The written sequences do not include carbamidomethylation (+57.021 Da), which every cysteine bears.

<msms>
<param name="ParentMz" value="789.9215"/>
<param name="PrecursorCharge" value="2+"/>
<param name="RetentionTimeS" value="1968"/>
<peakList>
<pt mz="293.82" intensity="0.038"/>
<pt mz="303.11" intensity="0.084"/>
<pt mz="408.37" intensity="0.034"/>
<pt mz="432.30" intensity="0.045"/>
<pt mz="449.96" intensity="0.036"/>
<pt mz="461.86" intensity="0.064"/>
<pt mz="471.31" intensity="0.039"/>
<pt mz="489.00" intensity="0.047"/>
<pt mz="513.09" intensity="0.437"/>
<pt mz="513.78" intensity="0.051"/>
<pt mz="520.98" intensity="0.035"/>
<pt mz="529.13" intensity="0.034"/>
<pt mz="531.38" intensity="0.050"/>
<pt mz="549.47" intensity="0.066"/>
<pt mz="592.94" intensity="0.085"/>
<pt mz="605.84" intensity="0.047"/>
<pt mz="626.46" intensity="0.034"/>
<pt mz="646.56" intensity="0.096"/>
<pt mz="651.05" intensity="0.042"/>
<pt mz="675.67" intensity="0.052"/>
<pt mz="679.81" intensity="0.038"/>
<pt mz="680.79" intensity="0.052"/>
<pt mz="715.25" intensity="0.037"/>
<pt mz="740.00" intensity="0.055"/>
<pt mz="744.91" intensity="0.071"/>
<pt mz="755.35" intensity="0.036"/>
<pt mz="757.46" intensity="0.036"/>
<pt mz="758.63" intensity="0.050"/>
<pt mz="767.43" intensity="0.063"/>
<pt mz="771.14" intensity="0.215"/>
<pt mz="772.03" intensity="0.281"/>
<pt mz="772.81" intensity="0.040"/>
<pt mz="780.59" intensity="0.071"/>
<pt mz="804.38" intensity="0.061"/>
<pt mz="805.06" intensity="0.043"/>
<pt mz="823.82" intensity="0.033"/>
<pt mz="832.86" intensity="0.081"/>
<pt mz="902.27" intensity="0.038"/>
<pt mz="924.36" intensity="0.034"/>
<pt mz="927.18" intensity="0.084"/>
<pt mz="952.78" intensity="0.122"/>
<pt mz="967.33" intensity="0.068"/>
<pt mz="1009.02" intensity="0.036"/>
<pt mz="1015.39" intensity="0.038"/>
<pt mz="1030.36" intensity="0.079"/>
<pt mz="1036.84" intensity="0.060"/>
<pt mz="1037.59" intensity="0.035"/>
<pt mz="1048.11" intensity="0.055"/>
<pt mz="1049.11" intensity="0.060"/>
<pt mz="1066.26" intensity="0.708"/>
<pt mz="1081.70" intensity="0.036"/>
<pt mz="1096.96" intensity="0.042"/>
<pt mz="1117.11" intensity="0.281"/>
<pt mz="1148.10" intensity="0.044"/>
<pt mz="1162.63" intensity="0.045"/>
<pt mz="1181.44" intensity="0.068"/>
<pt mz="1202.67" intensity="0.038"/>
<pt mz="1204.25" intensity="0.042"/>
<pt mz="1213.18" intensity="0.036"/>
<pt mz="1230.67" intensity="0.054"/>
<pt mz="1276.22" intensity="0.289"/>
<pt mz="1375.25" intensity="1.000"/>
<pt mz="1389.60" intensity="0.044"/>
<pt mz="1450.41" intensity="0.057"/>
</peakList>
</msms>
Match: GYQISQM[+15.9949]ELPIVGK (confidence 0.99)
Modified residues: oxidation on M7; Monoisotopic mass: 1577.8123 Da; Explained intensity: 51%; Bonds covered: 8 of 13; Observed mass: 1577.828 Da
Peak identities: y3 (303.11), y5 (513.09), a5 (520.98), y12++ (679.81), y7 (755.35), y8 (902.27), y9 (1030.36), b9-H2O (1048.11), b9-NH3 (1049.11), b9 (1066.26), y10 (1117.11), b11 (1276.22), b12 (1375.25)

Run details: Digestion: trypsin. Measured on LTQ Orbitrap (CID). Fragment tolerance: 0.5 m/z.